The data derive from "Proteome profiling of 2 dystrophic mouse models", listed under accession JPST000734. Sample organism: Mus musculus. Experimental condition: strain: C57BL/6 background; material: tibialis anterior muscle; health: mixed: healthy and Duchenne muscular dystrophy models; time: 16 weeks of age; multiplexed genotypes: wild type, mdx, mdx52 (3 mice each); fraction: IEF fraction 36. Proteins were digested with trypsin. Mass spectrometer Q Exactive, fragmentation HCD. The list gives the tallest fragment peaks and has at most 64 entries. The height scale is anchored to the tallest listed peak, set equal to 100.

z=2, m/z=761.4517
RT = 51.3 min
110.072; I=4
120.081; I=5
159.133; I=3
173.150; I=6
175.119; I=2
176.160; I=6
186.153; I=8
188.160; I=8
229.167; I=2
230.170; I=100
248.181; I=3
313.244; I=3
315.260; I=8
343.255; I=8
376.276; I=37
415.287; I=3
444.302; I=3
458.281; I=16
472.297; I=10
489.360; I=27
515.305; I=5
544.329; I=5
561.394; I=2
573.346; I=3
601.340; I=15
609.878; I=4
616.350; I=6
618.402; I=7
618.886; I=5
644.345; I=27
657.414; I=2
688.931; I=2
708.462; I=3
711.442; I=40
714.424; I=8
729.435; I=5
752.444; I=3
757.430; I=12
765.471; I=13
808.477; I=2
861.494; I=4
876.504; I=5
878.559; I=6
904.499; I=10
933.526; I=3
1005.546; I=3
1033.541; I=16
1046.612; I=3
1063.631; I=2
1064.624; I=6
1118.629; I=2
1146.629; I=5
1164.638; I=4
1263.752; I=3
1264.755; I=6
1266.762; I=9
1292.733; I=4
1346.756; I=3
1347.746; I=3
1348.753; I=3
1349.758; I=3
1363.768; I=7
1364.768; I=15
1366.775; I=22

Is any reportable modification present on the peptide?
Yes, list a TMT 6/10/11-plex tag on the N-terminus, succinylation on K1 and a TMT 6/10/11-plex tag on K8.

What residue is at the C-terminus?
K, lysine.

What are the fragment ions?
120.081 (F immonium) | 230.170 (intact tag) | 376.276 (y1) | 458.281 (b1) | 489.360 (y2) | 515.305 (b2) | 616.350 (a3) | 618.402 (y3) | 644.345 (b3) | 729.435 (a4) | 752.444 (p-H2O++) | 757.430 (b4) | 765.471 (y4) | 876.504 (a5) | 878.559 (y5) | 904.499 (b5) | 1005.546 (a6) | 1033.541 (b6) | 1046.612 (y7-H2O) | 1064.624 (y7) | 1118.629 (a7) | 1146.629 (b7)

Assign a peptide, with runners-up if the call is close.
[TMT6plex]-K[Succinyl]GEIFELK[TMT6plex] (90%)

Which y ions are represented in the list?
y1, y2, y3, y4, y5 and y7.